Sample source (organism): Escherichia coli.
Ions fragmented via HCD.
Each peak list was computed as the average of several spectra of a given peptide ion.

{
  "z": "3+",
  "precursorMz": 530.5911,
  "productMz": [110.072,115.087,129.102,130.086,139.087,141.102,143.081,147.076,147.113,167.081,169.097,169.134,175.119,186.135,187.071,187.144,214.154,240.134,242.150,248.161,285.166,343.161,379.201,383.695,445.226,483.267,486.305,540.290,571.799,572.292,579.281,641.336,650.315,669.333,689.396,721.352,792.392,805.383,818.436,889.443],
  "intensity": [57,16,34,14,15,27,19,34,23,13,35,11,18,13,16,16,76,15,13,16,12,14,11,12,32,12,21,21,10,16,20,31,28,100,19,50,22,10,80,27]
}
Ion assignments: 147.113 [y1] | 248.161 [y2] | 379.201 [y3] | 579.281 [y5] | 650.315 [y6] | 721.352 [y7] | 792.392 [y8] | 889.443 [y9] | 445.226 [y9^2] | 285.166 [b3] | 129.102 [y1-H2O] | 130.086 [y1-NH3] | 186.135 [a2] | 240.134 [int PAA] | 343.161 [int AAAE]
Proposed peptide: GRAP(diox)TGEPAAAAEMTK
Confidence in the match: confident, 99%
Elemental formula: C64H108N20O25S
Calculated mass: 1588.7515 Da
Share of listed intensity explained: 32%
Source protein: 5-methyltetrahydropteroyltriglutamate--homocysteine methyltransferase (metE, P25665)
Protein's organism: Escherichia coli
Order not shown by the fragments: G1-A3, P4-E7, A12-E13